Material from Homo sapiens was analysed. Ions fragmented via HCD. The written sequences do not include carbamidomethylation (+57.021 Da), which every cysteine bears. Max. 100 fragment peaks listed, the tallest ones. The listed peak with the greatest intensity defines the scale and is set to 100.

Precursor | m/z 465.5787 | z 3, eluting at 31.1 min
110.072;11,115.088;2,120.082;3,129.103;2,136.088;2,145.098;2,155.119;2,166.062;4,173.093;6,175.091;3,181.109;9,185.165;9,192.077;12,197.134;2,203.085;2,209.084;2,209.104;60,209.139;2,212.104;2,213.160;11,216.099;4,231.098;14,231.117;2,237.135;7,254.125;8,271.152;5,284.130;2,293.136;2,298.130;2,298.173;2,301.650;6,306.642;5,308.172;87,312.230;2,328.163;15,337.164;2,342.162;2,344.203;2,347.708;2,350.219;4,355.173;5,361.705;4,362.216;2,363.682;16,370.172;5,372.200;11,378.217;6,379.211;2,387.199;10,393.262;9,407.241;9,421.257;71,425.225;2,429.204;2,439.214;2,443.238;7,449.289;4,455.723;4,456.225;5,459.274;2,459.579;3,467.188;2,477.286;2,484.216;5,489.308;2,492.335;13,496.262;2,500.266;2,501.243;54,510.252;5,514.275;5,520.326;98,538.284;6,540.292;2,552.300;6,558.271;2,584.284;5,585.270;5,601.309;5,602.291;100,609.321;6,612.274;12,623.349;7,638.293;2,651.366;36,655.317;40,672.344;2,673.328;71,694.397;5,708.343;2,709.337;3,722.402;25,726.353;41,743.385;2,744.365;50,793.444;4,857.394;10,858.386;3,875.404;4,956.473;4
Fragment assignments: 231.098 y2, 387.199 y3, 501.243 y4, 602.291 y5, 301.650 y5 2+, 673.328 y6, 337.164 y6 2+, 744.365 y7, 875.404 y8, 209.104 b2, 308.172 b3, 421.257 b4, 520.326 b5, 651.366 b6, 722.402 b7, 361.705 b7 2+, 793.444 b8, 370.172 y3-NH3, 484.216 y4-NH3, 584.284 y5-H2O, 293.136 y5-NH3 2+, 655.317 y6-H2O, 328.163 y6-H2O 2+, 726.353 y7-H2O, 363.682 y7-H2O 2+, 857.394 y8-H2O, 858.386 y8-NH3, 429.204 y8-H2O 2+, 181.109 a2, 393.262 a4, 459.579 prec-H2O 3+, 145.098 AT-CO internal, 173.093 AT internal, 175.091 MA-CO internal, 185.165 VI-CO internal, 203.085 MA internal, 209.139 HV-CO internal, 213.160 VI internal, 216.099 TN internal, 231.117 VM internal, 237.135 HV internal, 271.152 NR internal, 312.230 VIV internal, 344.203 IVM internal, 350.219 HVI internal, 372.200 TNR internal, 443.238 ATNR internal, 449.289 HVIV internal, 110.072 immonium H
Plausible peptides:
1) AHVIVMAATNRPN(+0.98) (0.99)
Modified residues: deamidation on N13 | Elemental formula: C59H99N19O18S | Precursor error: +0.5 ppm | Protein: Transitional endoplasmic reticulum ATPase (VCP, P55072) | Observed mass: 1393.714 Da